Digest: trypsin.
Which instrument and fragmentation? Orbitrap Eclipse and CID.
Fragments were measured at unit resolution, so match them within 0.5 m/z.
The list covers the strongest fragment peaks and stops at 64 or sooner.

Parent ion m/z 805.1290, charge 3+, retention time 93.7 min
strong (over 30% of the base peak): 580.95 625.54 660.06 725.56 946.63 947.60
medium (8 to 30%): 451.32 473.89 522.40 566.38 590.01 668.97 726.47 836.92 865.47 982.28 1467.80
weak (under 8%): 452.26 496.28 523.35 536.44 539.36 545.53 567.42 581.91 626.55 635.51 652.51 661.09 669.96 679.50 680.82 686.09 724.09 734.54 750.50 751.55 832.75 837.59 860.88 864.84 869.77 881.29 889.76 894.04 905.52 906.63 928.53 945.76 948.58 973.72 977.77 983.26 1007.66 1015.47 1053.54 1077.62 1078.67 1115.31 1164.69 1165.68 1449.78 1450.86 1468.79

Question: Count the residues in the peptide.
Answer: The peptide is 18 residues long.

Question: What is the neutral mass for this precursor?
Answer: It comes to 2412.365 Da, via (m/z − 1.00728) × 3.

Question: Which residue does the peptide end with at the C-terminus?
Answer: Residue: lysine (K).

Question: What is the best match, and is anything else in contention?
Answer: (+304.21)-MISGLVTTAASMPVDIAK(+304.21)
ID confidence: 99%

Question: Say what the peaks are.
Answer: {"y1": 451.32, "y2": 522.40, "y3": 635.51, "y4": 750.50, "y6": 946.63, "y6++": 473.89, "y7": 1077.62, "y7++": 539.36, "y8": 1164.69, "b6": 905.52, "b9++": 590.01, "b10++": 625.54, "b11++": 668.97, "b12": 1467.80, "b12++": 734.54, "b17++": 982.28, "b9-H2O++": 580.95, "b11-H2O++": 660.06, "b12-H2O": 1449.78, "b12-H2O++": 725.56, "y1 M+1": 452.26, "y2 M+1": 523.35, "y4 M+1": 751.55, "b6 M+1": 906.63, "y6 M+1": 947.60, "y7 M+1": 1078.67, "y8 M+1": 1165.68, "b12-H2O M+1": 1450.86, "b12 M+1": 1468.79}

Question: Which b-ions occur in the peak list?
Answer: b6, b9, b10, b11, b12 and b17.

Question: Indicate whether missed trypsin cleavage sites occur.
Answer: Count: 0.